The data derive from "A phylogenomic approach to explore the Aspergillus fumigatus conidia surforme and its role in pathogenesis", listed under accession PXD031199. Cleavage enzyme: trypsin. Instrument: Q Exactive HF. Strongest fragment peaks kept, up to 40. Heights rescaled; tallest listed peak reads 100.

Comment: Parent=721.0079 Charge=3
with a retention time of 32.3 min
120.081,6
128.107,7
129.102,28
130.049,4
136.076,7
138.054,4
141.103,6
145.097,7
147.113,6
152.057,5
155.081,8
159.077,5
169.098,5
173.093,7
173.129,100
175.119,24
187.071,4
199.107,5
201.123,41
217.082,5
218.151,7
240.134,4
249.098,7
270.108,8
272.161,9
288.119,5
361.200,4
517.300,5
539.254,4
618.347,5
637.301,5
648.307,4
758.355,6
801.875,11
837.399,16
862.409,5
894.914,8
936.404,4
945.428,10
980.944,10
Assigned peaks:
y1 +R 175.12
y14^2 758.36
y15^2 +S 801.88
y16^2 +A 837.40
y17^2 +D 894.91
y18^2 +T 945.43
y19^2 +A 980.94
b2 +SI 201.12
b3 +A 272.16
a2 173.13
AT-28 internal 145.10
AT-18 internal 155.08
AS internal 159.08
AT internal 173.09
DA internal 187.07
TD internal 217.08
ATD-18 internal 270.11
ATD internal 288.12
Proposed peptides:
1) SIATDASSGVHAEESAESTRR: 90%
Mods: none | Formula: C85H141N29O37 | Theoretical neutral mass: 2160.0043 Da | Matched intensity: 67% | Protein match: Protein phosphatase 2C homolog C10F6.17c (ALT_8436, A0AAN4PQW2) | Observed mass: 2160.002 Da | Residues the ladder does not order: S1-I2, S8-R20